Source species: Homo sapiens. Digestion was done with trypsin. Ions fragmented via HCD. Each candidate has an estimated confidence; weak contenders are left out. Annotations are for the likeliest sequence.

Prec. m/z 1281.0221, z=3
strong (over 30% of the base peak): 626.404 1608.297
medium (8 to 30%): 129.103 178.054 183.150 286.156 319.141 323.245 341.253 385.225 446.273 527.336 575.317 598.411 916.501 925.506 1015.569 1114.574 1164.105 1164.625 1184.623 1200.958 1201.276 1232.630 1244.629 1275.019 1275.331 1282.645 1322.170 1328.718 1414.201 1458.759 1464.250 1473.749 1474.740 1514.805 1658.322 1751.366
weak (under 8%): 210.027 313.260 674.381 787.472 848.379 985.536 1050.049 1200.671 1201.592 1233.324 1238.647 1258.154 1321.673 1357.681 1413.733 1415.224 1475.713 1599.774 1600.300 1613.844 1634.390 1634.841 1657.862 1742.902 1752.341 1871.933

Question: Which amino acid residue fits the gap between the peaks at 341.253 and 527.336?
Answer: The step is 186.083; tryptophan (W) has residue mass 186.079 and matches it.

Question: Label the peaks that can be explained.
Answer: 446.273: y(4), 575.317: y(5), 674.381: y(6), 787.472: y(7), 916.501: y(8), 1015.569: y(9), 1328.718: y(12), 1514.805: y(14), 1613.844: y(15), 1742.902: y(16), 1871.933: y(17), 1184.623: y(22)^2+, 1458.759: y(27)^2+, 1608.297: y(30)^2+, 1657.862: y(31)^2+, 341.253: b(3), 527.336: b(4), 626.404: b(5), 925.506: b(8), 1473.749: b(13), 985.536: b(18)^2+, 1050.049: b(19)^2+, 1114.574: b(20)^2+, 1164.105: b(21)^2+, 1321.673: b(24)^2+, 1413.733: b(26)^2+, 129.103: y(1)-H2O, 385.225: y(7)-H2O^2+, 1599.774: y(30)-NH3^2+, 323.245: b(3)-H2O, 313.260: a(3), 1275.019: precursor-H2O^3+, 1275.331: precursor-NH3^3+, 1322.170: b(24)^2+ iso1, 1474.740: b(13) iso1

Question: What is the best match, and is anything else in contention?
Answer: KLVWVPSDKSGFEPASLKEEVGEEAIVELVENGKK
Confidence in the match: firm